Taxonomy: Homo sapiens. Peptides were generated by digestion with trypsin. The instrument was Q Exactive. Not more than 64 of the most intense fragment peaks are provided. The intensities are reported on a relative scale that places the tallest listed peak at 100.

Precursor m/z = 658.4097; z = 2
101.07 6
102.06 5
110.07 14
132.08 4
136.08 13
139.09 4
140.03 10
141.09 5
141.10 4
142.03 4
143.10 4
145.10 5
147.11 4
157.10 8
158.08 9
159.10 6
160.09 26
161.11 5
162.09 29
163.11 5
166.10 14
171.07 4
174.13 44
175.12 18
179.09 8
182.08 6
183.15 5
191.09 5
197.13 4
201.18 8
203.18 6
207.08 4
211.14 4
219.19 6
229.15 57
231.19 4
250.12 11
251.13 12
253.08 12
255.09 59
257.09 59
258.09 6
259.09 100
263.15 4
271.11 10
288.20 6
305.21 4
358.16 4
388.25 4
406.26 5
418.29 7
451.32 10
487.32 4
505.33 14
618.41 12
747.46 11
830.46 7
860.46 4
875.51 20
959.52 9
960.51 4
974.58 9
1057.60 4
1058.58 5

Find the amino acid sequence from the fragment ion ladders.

The precursor appears at m/z 658.4097 with charge 2+; its neutral mass is 1314.805 Da.

We read the b series from the N-terminus, starting from a proton (1.007):
b1 406.26: +405.25 = T with the terminal +304.21
b2 505.33: +99.07 = V
b3 618.41: +113.08 = L/I
b4 747.46: +129.05 = E
b5 875.51: +128.05 = Q
b6 974.58: +99.07 = V
Difference between MH+ less water and the last b ion: 323.22 = a stretch of undetermined residues

So far the sequence reads (+304.21)-TVLEQV{323.22}, with masses in place of the unread parts. I and L are not distinguished.

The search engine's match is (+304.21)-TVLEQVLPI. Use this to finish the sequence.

323.22 Da is LPI, whose residues add up to 323.221.
The peptide's calculated mass is 1314.807 Da.

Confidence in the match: 0.99
Assigned peaks: {"229.15": "y2", "875.51": "b5", "505.33": "b2", "618.41": "b3", "747.46": "b4", "974.58": "b6", "101.07": "Imm-Q", "406.26": "b1", "102.06": "Imm-E", "487.32": "b2-H2O", "211.14": "y2-H2O"}